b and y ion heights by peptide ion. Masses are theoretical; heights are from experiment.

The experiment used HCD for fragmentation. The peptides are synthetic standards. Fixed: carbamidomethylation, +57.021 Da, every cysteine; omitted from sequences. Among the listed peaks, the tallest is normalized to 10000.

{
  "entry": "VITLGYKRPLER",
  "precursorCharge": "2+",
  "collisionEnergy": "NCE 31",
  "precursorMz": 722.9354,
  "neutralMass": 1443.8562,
  "ions": [[1270.7518,5884,"b(11)"],[931.5724,1923,"b(8)"],[798.4944,430,"y(6)"],[673.4012,1020,"y(11)++"],[670.3995,683,"y(5)"],[635.8795,353,"b(11)++"],[616.8591,2896,"y(10)++"],[566.3353,1194,"y(9)++"],[514.2984,3455,"y(4)"],[509.7932,832,"y(8)++"],[399.7509,526,"y(6)++"],[314.2074,2408,"b(3)"],[304.1616,391,"y(2)"],[213.1598,1963,"b(2)"],[175.1190,10000,"y(1)"]]
}

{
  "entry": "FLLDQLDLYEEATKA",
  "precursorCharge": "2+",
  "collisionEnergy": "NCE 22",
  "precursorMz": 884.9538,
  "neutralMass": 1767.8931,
  "ions": [[1621.8319,54,"y(14)"],[1551.7577,917,"b(13)"],[1508.7479,2844,"y(13)"],[1450.7101,678,"b(12)"],[1395.6638,3892,"y(12)"],[1379.6730,687,"b(11)"],[1280.6368,1790,"y(11)"],[1250.6304,709,"b(10)"],[1152.5782,3252,"y(10)"],[1121.5878,1035,"b(9)"],[1039.4943,5176,"y(9)"],[958.5244,1398,"b(8)"],[924.4673,1807,"y(8)"],[845.4404,1656,"b(7)"],[840.4300,1162,"b(14)++"],[811.3832,4045,"y(7)"],[754.8776,4736,"y(13)++"],[730.4134,3193,"b(6)"],[648.3199,2966,"y(6)"],[640.8221,460,"y(11)++"],[617.3293,2778,"b(5)"],[519.2773,2279,"y(5)"],[489.2708,2915,"b(4)"],[390.2347,2817,"y(4)"],[374.2438,3079,"b(3)"],[319.1976,2222,"y(3)"],[261.1598,10000,"b(2)"],[218.1499,2908,"y(2)"]]
}

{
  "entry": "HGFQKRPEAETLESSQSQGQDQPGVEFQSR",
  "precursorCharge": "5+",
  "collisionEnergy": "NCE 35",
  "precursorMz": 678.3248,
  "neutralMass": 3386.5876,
  "ions": [[1347.6288,370,"y(12)"],[1162.5487,776,"y(10)"],[1049.5011,609,"b(19)++"],[1047.5217,699,"y(9)"],[1020.9903,328,"b(18)++"],[956.9610,602,"b(17)++"],[919.4632,10000,"y(8)"],[913.4450,1398,"b(16)++"],[849.4157,1234,"b(15)++"],[822.4105,4768,"y(7)"],[805.8997,2085,"b(14)++"],[765.3890,2422,"y(6)"],[762.3837,6694,"b(13)++"],[754.4107,485,"b(6)"],[697.8624,5762,"b(12)++"],[666.3206,8340,"y(5)"],[641.3204,6880,"b(11)++"],[638.3098,694,"b(17)+++"],[598.3096,243,"b(5)"],[590.7965,2047,"b(10)++"],[581.7780,359,"y(10)++"],[537.2780,4702,"y(4)"],[526.2752,274,"b(9)++"],[524.2645,199,"y(9)++"],[508.5916,424,"b(13)+++"],[490.7567,320,"b(8)++"],[470.2146,531,"b(4)"],[465.5774,301,"b(12)+++"],[460.2352,5166,"y(8)++"],[427.8827,815,"b(11)+++"],[390.2096,1550,"y(3)"],[383.1981,734,"y(6)++"],[377.7090,229,"b(6)++"],[342.1561,520,"b(3)"],[262.1510,1360,"y(2)"],[195.0876,1633,"b(2)"],[175.1190,1412,"y(1)"]]
}

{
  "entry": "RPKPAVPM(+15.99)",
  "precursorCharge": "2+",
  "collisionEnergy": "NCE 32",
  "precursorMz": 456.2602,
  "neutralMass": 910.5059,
  "ions": [[755.4120,37,"y(7)"],[649.4144,6094,"b(6)"],[550.3460,803,"b(5)"],[530.2643,41,"y(5)"],[479.3089,120,"b(4)"],[382.2561,195,"b(3)"],[373.7372,211,"b(7)++"],[362.1744,121,"y(3)"],[325.2108,168,"b(6)++"],[275.6766,32,"b(5)++"],[263.1060,10000,"y(2)"],[254.1611,283,"b(2)"],[240.1581,52,"b(4)++"],[166.0532,1627,"y(1)"]]
}

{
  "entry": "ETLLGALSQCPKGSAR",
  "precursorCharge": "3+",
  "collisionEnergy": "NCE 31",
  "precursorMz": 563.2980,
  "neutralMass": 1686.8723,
  "ions": [[1231.6212,64,"y(12)"],[1103.5626,121,"y(10)"],[990.4785,1035,"y(9)"],[903.4465,534,"y(8)"],[779.9221,60,"y(15)++"],[775.3879,1063,"y(7)"],[729.3983,717,"y(14)++"],[721.8690,41,"b(14)++"],[672.8563,3052,"y(13)++"],[616.3142,10000,"y(12)++"],[615.3573,1924,"y(6)"],[587.8035,1716,"y(11)++"],[552.2849,2749,"y(10)++"],[518.3045,137,"y(5)"],[514.2871,94,"b(5)"],[495.7429,2712,"y(9)++"],[452.2269,362,"y(8)++"],[390.2096,573,"y(4)"],[388.1976,352,"y(7)++"],[344.1816,764,"b(3)"],[333.1881,116,"y(3)"],[246.1561,60,"y(2)"],[231.0975,555,"b(2)"],[175.1190,341,"y(1)"]]
}

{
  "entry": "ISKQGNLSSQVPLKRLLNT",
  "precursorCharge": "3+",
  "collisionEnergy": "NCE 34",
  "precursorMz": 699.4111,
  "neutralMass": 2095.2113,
  "ions": [[1355.8005,597,"y(12)"],[1268.7686,576,"y(11)"],[1181.7365,343,"y(10)"],[1142.6165,137,"b(11)"],[1053.6779,917,"y(9)"],[1043.5480,421,"b(10)"],[992.0709,345,"y(18)++"],[954.6095,10000,"y(8)"],[948.5549,449,"y(17)++"],[915.4894,254,"b(9)"],[884.5074,917,"y(16)++"],[875.5203,531,"b(16)++"],[857.5567,696,"y(7)"],[828.4574,118,"b(8)"],[820.4781,1617,"y(15)++"],[791.9674,187,"y(14)++"],[744.4727,794,"y(6)"],[741.4254,239,"b(7)"],[734.9459,340,"y(13)++"],[678.4039,553,"y(12)++"],[634.8879,296,"y(11)++"],[628.3413,699,"b(6)"],[616.3777,751,"y(5)"],[571.8118,87,"b(11)++"],[527.3426,111,"y(9)++"],[522.2776,157,"b(10)++"],[514.2984,104,"b(5)"],[477.8084,2240,"y(8)++"],[458.2484,221,"b(9)++"],[457.2769,844,"b(4)"],[414.7323,184,"b(8)++"],[329.2183,366,"b(3)"],[314.6743,135,"b(6)++"],[234.1084,201,"y(2)"],[201.1234,753,"b(2)"],[120.0655,384,"y(1)"]]
}